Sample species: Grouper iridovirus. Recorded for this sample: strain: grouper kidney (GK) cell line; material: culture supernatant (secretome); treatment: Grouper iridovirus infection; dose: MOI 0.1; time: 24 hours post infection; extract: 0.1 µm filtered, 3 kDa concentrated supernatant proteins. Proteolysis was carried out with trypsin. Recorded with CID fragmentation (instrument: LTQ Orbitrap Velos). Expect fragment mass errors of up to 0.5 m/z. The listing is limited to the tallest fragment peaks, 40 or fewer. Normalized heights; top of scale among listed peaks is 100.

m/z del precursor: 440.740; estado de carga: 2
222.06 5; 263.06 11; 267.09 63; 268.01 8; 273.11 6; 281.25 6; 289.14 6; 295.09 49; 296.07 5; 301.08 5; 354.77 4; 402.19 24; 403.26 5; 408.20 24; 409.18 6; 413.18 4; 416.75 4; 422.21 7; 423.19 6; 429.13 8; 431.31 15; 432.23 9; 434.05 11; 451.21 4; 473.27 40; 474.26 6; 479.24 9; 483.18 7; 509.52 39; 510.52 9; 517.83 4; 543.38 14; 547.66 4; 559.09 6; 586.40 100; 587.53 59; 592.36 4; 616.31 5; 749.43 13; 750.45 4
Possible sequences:
1. MYLAINR (prob. 99%)
Mods: none; Theoretical neutral mass: 879.4637 Da; Explained intensity: 58%; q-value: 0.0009; Protein's organism: Grouper iridovirus; Measured neutral mass: 879.465 Da
Annotated peaks: 267.09 [a2]; 289.14 [y2]; 295.09 [b2]; 402.19 [y3]; 403.26 [y3 M+1]; 408.20 [b3]; 409.18 [b3 M+1]; 451.21 [a4]; 473.27 [y4]; 474.26 [y4 M+1]; 479.24 [b4]; 586.40 [y5]; 592.36 [b5]; 749.43 [y6]; 750.45 [y6 M+1]